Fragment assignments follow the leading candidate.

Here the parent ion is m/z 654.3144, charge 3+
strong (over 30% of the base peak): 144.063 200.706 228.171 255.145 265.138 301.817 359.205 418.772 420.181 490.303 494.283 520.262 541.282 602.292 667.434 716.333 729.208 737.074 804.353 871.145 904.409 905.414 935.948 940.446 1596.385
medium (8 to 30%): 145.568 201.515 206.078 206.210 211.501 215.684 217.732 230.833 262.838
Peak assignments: {"y3": 359.205, "y6": 602.292, "y7": 716.333, "y9": 904.409, "y2-NH3": 255.145, "b10-H2O": 940.446, "b11-H2O++": 520.262}
Putative peptide: KGTENGVNGTVTSNGADSPR
Chance of being right: 60%
Measured neutral mass: 1959.921 Da

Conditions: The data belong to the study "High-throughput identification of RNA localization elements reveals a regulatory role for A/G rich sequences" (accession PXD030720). The sample material stems from Mus musculus. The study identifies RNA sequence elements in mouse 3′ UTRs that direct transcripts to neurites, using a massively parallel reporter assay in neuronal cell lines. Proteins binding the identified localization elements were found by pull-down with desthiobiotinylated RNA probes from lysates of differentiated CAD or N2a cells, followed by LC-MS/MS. Recorded for this sample: material: RNA pull-down eluate from differentiated neuronal cell lysate; extract: desthiobiotinylated RNA affinity purification. Protease: trypsin. Instrument: Q Exactive HF. Note that fragments of known charge are reported as if singly charged.